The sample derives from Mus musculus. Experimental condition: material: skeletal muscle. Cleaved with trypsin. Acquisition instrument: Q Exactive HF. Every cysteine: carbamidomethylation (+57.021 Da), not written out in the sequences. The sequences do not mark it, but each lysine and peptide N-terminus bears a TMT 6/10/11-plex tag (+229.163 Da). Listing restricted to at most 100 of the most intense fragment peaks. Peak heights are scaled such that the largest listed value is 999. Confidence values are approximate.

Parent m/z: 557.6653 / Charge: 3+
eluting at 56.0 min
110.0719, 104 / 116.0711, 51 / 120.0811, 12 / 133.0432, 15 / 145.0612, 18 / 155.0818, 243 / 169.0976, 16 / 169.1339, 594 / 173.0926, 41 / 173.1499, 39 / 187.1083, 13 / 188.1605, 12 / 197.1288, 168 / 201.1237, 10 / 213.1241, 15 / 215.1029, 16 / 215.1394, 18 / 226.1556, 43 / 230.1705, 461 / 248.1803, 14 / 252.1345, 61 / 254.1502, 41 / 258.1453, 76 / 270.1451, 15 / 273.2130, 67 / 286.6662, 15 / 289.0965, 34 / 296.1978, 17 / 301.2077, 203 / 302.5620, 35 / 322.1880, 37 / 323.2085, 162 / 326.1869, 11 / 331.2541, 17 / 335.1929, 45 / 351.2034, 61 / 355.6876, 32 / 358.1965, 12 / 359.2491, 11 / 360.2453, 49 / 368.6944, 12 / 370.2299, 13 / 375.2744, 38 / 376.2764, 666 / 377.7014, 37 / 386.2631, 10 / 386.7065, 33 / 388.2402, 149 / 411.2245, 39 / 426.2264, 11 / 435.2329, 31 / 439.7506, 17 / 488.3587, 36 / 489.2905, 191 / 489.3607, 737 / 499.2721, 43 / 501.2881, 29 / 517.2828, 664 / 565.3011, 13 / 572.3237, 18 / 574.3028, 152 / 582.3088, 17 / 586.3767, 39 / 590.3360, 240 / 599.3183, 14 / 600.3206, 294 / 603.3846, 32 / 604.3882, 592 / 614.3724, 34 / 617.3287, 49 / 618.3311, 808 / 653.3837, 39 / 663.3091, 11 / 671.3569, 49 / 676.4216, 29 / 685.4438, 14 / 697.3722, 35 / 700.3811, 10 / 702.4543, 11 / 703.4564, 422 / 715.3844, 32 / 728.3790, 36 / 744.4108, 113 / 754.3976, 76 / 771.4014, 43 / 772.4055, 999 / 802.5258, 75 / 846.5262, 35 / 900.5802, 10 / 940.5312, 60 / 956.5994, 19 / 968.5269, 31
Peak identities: b6 (772.4055); b4 (618.3311); y2 (489.3607); y1 (376.2764); b3 (517.2828); int PV-CO (169.1339); y3 (604.3882); cleaved tag (230.1705); y4 (703.4564); b4-H2O (600.3206); int PG (155.0818); a4 (590.3360); b1 (301.2077); a3 (489.2905); int PV (197.1288); b2 (388.2402); a6 (744.4108); b6-H2O (754.3976); y5 (802.5258); a1 (273.2130); int PGPV (351.2034); int PGP (252.1345); a8 (940.5312); a2 (360.2453); b3-H2O (499.2721); int GPV (254.1502); int PVVD (411.2245); y3-H2O (586.3767); b5-H2O (697.3722); b5 (715.3844); b8 (968.5269); y7 (956.5994); int PVV (296.1978); int VD (215.1029); y4-H2O (685.4438); int VD-CO (187.1083); b2-H2O (370.2299); int PGPVVD (565.3011); y1-NH3 (359.2491)
ID: ASETPGPVVDLK
Certainty: 99%
Modified residues: only the fixed ones
Elemental formula: C69[13C]8H129N15[15N]2O23
Theoretical neutral mass: 1669.9656 Da
Intensity explained: 83%
Backbone bonds with an ion: 11 of 11
Protein: Titin (Ttn, A2ASS6)
Species: Mus musculus
Observed mass: 1669.974 Da
Stretches of unproven order: none